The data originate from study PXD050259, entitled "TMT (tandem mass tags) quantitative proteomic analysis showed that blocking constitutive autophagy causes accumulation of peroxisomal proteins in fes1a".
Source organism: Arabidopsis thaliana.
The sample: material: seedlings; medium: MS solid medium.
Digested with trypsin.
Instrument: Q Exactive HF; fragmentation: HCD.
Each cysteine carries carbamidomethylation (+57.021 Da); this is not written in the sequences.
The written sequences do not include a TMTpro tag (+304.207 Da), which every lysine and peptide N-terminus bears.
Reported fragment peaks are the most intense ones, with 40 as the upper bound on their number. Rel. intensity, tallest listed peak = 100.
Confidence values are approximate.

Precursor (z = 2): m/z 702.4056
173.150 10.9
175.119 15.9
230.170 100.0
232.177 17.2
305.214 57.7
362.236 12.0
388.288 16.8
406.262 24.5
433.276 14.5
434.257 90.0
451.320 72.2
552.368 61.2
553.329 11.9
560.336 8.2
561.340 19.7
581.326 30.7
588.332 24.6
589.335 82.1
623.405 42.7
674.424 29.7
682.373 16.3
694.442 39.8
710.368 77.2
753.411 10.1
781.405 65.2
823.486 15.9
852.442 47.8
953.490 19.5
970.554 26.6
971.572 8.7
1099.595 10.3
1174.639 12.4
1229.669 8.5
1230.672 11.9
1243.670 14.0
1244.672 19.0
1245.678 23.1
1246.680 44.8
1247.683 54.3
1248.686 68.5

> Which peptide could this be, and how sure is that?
{"EFEAATK": "firm, 99%"}

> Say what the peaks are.
whole tag at 305.214 | a1 at 406.262 | b1 at 434.257 | y1 at 451.320 | y2 at 552.368 | a2 at 553.329 | b2 at 581.326 | y3 at 623.405 | a3 at 682.373 | y4 at 694.442 | b3 at 710.368 | a4 at 753.411 | b4 at 781.405 | y5 at 823.486 | b5 at 852.442 | b6 at 953.490 | y6 at 970.554